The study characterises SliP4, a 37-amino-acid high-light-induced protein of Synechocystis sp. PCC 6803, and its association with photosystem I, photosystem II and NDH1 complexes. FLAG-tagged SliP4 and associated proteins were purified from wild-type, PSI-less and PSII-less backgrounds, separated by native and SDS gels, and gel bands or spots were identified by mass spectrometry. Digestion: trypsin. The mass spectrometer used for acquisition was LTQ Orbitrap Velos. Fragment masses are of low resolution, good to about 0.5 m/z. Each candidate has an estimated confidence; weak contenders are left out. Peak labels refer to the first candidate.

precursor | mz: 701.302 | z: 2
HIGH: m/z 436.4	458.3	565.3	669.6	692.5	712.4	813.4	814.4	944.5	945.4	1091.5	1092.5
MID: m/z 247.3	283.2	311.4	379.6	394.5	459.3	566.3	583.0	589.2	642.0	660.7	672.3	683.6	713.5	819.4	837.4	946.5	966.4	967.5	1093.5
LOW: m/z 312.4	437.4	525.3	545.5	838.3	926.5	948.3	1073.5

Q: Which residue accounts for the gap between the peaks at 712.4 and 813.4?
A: That is a gap of 101.0, so it matches threonine (T) (residue mass 101.0).

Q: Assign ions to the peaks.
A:
436.4: y4
565.3: y5
712.4: y6
813.4: y7
944.5: y8
1091.5: y9
458.3: b3
589.2: b4
837.4: b6
966.4: b7
926.5: y8-H2O
1073.5: y9-H2O
672.3: b5-H2O
819.4: b6-H2O
948.3: b7-H2O
283.2: a2 or y5++
692.5: precursor-H2O++
437.4: y4 iso1
459.3: b3 iso1
566.3: y5 iso1
713.5: y6 iso1
814.4: y7 iso1
945.4: y8 iso1
967.5: b7 iso1
1092.5: y9 iso1

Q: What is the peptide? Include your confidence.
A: M[Oxidation]YFMTFEGGFR
Probability: 0.99

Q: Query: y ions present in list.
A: y4, y5, y6, y7, y8 and y9.

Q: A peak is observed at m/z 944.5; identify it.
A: Ion: y8. m/z: 944.5. Corresponds to the last 8 residues (MTFEGGFR), charge 1+.